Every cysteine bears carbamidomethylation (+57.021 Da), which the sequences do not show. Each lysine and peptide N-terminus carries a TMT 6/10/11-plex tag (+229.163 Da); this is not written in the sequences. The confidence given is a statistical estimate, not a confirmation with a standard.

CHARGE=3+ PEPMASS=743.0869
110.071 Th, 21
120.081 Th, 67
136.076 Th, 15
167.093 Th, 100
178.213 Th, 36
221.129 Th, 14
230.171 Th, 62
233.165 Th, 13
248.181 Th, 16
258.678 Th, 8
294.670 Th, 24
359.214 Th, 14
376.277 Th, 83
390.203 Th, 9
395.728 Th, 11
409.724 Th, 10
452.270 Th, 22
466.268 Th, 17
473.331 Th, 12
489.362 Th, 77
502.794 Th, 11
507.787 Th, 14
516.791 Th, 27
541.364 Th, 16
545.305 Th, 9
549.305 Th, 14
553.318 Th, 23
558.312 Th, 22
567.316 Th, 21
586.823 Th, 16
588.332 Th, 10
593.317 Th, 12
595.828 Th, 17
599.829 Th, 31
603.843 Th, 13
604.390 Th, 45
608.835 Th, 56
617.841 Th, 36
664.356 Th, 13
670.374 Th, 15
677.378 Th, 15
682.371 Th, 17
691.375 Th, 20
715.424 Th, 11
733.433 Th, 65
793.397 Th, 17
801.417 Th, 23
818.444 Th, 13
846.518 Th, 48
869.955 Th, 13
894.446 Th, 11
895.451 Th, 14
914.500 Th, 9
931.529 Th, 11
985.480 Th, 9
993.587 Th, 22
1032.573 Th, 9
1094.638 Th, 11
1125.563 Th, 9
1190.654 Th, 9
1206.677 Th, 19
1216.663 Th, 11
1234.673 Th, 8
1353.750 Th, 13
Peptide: SRDVMLTTTFLEDIK, probability 99%
Cleavages seen: 11 of 14; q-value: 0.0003
Fragment annotation:
376.277  y1+
489.362  y2+
604.390  y3+
733.433  y4+
846.518  y5+
993.587  y6+
1094.638  y7+
588.332  b3+
294.670  b3++
818.444  b5+
409.724  b5++
931.529  b6+
466.268  b6++
1032.573  b7+
516.791  b7++
567.316  b8++
1234.673  b9+
617.841  b9++
691.375  b10++
869.955  b13++
715.424  y4-H2O+
670.374  b4-NH3+
801.417  b5-NH3+
914.500  b6-NH3+
507.787  b7-H2O++
558.312  b8-H2O++
1216.663  b9-H2O+
608.835  b9-H2O++
682.371  b10-H2O++
1206.677  a9+
390.203  internal FLE
120.081  imm. F
230.171  whole tag

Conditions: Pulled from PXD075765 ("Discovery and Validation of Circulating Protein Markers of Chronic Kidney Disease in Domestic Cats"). Sample origin: Felis catus. Protease used: trypsin. Spectra from Orbitrap Fusion Lumos.